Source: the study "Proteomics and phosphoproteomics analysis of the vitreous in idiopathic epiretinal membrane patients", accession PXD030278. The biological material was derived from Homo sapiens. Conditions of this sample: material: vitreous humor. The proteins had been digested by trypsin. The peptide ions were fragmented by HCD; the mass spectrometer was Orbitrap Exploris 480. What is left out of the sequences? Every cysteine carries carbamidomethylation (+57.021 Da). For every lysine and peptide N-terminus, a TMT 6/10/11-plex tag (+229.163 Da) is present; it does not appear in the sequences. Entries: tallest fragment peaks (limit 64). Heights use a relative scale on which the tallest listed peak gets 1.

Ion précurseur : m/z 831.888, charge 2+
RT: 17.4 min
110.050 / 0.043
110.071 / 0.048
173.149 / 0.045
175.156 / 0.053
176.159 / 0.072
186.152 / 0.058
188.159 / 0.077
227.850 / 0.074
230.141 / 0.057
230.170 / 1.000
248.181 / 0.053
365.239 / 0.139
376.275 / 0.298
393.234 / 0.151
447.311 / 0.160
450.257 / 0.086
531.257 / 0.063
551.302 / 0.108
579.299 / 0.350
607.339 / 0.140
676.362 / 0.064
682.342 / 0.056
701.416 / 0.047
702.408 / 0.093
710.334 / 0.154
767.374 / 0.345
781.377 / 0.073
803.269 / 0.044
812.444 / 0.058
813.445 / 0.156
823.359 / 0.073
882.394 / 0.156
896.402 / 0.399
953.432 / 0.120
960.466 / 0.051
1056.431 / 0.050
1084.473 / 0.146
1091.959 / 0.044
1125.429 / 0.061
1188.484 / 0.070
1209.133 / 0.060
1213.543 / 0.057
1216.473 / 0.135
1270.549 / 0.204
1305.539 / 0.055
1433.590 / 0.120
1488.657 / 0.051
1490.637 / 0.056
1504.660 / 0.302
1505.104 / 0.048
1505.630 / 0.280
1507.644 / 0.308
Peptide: YGEMADCCAK
Probability: 99%
Modified residues: only the fixed ones
Chemical formula: C63[13C]8H113N15[15N]2O22S3
Organism: Homo sapiens
Peptide ends: one end was not made by the enzyme
Explained peaks:
- 230.170: tag ion
- 365.239: a(1)
- 376.275: y(1)
- 393.234: b(1)
- 447.311: y(2)
- 450.257: b(2)
- 551.302: a(3)
- 579.299: b(3)
- 607.339: y(3)
- 682.342: a(4)
- 710.334: b(4)
- 767.374: y(4)
- 781.377: b(5)
- 823.359: precursor-NH3(2+)
- 882.394: y(5)
- 896.402: b(6)
- 953.432: y(6)
- 1056.431: b(7)
- 1084.473: y(7)
- 1213.543: y(8)
- 1216.473: b(8)
- 1270.549: y(9)